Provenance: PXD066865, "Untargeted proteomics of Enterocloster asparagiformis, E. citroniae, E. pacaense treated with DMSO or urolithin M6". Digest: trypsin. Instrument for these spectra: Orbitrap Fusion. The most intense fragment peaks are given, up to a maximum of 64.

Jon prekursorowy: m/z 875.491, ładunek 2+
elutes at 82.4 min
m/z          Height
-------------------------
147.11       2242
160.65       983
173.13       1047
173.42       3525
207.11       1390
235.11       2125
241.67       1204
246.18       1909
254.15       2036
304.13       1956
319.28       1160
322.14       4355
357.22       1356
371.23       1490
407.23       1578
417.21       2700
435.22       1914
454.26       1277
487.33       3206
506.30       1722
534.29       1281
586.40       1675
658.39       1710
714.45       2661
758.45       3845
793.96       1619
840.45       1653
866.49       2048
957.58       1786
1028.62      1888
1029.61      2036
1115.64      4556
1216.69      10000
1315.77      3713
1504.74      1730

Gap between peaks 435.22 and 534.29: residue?
For a gap of 99.07, the match is valine (V), with residue mass 99.07.

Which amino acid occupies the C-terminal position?
Lysine, symbol K.

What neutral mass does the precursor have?
From (m/z − 1.00728) × 2 we get 1748.967 Da.

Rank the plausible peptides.
  YASLVTSADKGAVLQVK	near certain, 99%

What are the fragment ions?
y1 at 147.11, a2 at 207.11, b2 at 235.11, y2 at 246.18, b3-H2O at 304.13, b3 at 322.14, y3-NH3 at 357.22, int ASLV at 371.23, a4 at 407.23, b4-H2O at 417.21, b4 at 435.22, y4 at 487.33, y10-NH3^2 at 506.30, b5 at 534.29, y5 at 586.40, y13^2 at 658.39, y7 at 714.45, y15^2 at 758.45, y16^2 at 793.96, p-H2O^2 at 866.49, y9 at 957.58, y10 at 1028.62, y10 isotope at 1029.61, y11 at 1115.64, y12 at 1216.69, y13 at 1315.77

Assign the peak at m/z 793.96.
Assignment for m/z 793.96: y16^2, i.e. the last 16 residues (ASLVTSADKGAVLQVK), charge 2+.